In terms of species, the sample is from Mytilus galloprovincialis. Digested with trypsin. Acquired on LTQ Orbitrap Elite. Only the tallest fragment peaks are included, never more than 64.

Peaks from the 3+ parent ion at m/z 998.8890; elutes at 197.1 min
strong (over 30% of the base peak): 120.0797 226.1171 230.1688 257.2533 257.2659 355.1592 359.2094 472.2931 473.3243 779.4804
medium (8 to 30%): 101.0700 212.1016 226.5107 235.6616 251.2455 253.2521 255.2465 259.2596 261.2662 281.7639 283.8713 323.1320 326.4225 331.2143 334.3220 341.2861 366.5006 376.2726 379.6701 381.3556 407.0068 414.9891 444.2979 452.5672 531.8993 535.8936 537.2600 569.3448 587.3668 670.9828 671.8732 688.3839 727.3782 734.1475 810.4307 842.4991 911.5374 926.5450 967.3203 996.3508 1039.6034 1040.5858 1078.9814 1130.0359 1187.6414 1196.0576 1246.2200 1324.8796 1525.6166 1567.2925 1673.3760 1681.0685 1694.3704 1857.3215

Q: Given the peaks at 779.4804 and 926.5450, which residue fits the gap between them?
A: The distance between the peaks is 147.0646, which fits the residue mass of phenylalanine (F), 147.0684.

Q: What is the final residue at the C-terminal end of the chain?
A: Residue: lysine (K).

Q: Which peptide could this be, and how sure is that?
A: {"[TMT6plex]-ELPPLFNFTPQELSIQPNLNPK[TMT6plex]": "99%"}

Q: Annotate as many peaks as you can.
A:
mz,ion
101.07,Imm-Q
120.08,Imm-F
230.17,cleaved tag
331.21,a1
355.16,internal PQE
359.21,b1
376.27,y1
444.30,a2
472.29,b2
473.32,y2
569.34,b3
587.37,y3
779.48,b5
911.54,y6
926.55,b6
1039.60,y7
1040.59,b7